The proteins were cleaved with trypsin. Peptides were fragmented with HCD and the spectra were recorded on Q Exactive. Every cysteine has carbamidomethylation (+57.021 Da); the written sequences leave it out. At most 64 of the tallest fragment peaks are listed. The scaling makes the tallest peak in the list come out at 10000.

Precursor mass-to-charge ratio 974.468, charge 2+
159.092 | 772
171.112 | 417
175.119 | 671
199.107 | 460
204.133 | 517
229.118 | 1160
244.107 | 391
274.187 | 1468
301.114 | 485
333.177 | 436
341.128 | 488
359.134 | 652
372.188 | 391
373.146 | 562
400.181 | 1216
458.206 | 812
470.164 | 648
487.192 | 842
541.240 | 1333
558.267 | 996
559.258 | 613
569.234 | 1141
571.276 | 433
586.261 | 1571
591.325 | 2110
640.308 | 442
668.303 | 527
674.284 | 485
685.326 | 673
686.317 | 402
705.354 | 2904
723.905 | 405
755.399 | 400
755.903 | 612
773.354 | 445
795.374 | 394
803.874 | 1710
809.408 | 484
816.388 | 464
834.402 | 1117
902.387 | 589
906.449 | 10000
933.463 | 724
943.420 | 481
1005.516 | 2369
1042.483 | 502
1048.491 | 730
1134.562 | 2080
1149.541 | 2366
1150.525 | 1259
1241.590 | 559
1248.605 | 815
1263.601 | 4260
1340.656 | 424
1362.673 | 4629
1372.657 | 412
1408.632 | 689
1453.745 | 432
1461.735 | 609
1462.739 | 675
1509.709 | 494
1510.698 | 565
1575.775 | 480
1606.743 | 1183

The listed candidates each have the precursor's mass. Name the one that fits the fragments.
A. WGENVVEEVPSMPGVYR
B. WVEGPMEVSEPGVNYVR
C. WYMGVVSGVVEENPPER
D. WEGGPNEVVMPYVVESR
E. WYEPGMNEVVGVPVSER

A
The b and y ion matches total 16 for A, 4 for B, 1 for C, 3 for D and 1 for E.

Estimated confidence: 99%
Fragment matches:
159.092 → Imm-W
175.119 → y1
229.118 → internal-VE
244.107 → b2
301.114 → internal-GEN
373.146 → b3
400.181 → internal-GENV
470.164 → b4-17
487.192 → b4
558.267 → a5
569.234 → b5-17
586.261 → b5
591.325 → y5
668.303 → b6-17
685.326 → b6
906.449 → y8
943.420 → b8
1005.516 → y9
1042.483 → b9
1134.562 → y10
1263.601 → y11
1362.673 → y12
1461.735 → y13
1462.739 → y13+i
1575.775 → y14